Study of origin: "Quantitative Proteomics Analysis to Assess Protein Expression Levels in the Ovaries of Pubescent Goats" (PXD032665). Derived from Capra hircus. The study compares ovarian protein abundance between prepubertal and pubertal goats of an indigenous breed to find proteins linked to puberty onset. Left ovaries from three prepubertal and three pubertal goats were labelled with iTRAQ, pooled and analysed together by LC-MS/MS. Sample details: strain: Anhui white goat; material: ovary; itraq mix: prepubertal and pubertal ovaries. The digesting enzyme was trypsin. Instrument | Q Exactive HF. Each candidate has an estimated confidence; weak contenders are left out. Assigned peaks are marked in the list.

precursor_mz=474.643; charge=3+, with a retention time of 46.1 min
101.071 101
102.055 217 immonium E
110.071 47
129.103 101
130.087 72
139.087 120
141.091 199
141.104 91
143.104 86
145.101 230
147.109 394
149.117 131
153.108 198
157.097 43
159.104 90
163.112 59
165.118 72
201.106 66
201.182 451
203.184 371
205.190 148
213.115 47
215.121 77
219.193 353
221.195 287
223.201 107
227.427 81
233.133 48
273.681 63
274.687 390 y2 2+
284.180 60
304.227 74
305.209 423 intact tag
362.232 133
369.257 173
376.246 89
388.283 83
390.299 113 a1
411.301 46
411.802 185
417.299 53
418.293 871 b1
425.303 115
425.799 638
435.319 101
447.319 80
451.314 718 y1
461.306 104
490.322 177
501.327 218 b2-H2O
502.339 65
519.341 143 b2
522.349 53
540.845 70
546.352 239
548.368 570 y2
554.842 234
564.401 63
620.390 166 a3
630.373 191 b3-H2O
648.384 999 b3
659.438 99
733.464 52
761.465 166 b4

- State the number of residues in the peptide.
  Length: 7 residues.

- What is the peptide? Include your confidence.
  (+304.21)-LTEIIPK(+304.21) 95%

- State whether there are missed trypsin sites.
  Count: 0.